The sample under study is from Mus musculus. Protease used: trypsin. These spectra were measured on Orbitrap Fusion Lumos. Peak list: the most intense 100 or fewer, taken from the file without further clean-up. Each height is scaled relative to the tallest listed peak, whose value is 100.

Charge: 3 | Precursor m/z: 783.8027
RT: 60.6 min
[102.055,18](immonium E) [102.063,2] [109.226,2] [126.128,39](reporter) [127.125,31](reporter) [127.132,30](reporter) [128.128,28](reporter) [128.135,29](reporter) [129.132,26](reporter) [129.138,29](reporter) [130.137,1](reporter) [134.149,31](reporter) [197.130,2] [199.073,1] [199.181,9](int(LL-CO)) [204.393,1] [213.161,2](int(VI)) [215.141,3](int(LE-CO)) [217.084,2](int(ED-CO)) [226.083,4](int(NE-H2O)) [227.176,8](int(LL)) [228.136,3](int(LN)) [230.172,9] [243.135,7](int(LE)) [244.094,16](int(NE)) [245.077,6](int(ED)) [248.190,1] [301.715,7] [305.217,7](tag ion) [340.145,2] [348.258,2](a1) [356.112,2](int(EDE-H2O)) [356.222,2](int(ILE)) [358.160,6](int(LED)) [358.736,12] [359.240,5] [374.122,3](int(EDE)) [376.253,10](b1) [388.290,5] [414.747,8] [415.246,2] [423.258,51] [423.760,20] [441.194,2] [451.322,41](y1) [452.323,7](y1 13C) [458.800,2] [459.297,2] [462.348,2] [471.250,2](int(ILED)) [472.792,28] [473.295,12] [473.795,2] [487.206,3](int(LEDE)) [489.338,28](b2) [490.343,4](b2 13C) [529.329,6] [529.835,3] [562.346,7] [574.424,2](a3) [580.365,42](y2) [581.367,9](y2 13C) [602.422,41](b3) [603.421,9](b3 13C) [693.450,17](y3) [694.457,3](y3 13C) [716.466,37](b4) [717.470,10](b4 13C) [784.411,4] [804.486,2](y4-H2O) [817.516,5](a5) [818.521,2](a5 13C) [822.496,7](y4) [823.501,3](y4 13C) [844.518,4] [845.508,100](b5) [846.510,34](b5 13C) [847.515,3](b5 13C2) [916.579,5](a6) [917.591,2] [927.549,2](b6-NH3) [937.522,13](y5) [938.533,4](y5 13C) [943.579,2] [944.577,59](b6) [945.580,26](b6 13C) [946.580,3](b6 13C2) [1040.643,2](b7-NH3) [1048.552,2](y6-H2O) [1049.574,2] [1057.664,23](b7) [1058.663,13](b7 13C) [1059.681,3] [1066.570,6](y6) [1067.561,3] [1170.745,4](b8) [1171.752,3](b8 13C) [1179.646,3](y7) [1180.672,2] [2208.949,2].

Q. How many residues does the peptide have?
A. 15 residues in total.

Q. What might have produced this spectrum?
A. [TMTpro]-ALLNEVIILEDELEK[TMTpro]
Conf.: firm

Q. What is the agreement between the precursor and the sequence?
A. +6.9 ppm, based on a calculated m/z of 783.7973.

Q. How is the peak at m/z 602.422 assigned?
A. That peak, m/z 602.422, is b3: the first 3 residues (ALL), charge 1+.

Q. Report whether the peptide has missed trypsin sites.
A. No missed cleavages.